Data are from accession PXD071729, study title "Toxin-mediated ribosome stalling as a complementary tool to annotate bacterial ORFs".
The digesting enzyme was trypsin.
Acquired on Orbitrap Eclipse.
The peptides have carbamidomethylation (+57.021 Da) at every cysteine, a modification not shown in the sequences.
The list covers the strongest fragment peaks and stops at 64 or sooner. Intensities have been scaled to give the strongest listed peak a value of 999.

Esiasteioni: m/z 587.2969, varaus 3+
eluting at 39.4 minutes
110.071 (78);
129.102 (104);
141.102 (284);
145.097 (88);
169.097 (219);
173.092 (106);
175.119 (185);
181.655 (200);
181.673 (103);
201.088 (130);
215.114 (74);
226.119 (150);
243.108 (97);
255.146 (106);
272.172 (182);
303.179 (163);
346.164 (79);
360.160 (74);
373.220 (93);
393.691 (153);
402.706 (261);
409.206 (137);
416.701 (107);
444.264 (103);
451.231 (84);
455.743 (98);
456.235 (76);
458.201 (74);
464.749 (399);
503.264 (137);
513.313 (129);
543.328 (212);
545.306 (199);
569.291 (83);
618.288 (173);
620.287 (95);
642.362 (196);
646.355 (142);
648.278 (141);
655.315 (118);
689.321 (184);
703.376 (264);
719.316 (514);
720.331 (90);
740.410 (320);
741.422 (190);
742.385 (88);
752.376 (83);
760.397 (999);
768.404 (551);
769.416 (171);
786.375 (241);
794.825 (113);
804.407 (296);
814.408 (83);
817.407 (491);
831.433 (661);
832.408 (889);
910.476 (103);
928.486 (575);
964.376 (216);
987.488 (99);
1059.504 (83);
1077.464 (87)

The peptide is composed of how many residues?
It contains 18 residues.

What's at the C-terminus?
R = arginine.

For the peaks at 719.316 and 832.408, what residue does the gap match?
The distance between the peaks is 113.092, which fits the residue mass of leucine or isoleucine (L/I), 113.084.

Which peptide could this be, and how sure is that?
* ASM(+15.99)RGEALPAGGTTATPR - 99%

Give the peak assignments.
* 760.397 = y8
* 832.408 = b8
* 831.433 = y9
* 928.486 = y10
* 768.404 = b8-CH4SO
* 719.316 = b7
* 464.749 = y10^2+
* 804.407 = a8
* 141.102 = int(PA-CO)
* 703.376 = y7
* 169.097 = int(PA)
* 545.306 = y5
* 175.119 = y1
* 272.172 = y2
* 226.119 = int(PAG)
* 646.355 = y6
* 648.278 = b6
* 201.088 = int(EA)
* 655.315 = b7-CH4SO
* 416.701 = b8^2+
* 255.146 = y2-NH3
* 173.092 = int(TA)
* 910.476 = y10-H2O
* 455.743 = y10-H2O^2+
* 620.287 = a6
* 373.220 = y3
* 145.097 = int(TA-CO)
* 742.385 = y8-H2O
* 814.408 = y9-NH3
* 456.235 = y10-NH3^2+
* 360.160 = b7^2+

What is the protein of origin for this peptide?
PspA protein (pspA, P9WHP5), residues 236 to 253.

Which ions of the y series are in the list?
y1, y2, y3, y5, y6, y7, y8, y9 and y10.

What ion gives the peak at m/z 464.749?
The ion observed at m/z 464.749 is y10^2+. It represents the last 10 residues (PAGGTTATPR), charge 2+.

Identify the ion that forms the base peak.
You are looking at y8 at m/z 760.397, which corresponds to the last 8 residues (GGTTATPR), charge 1+.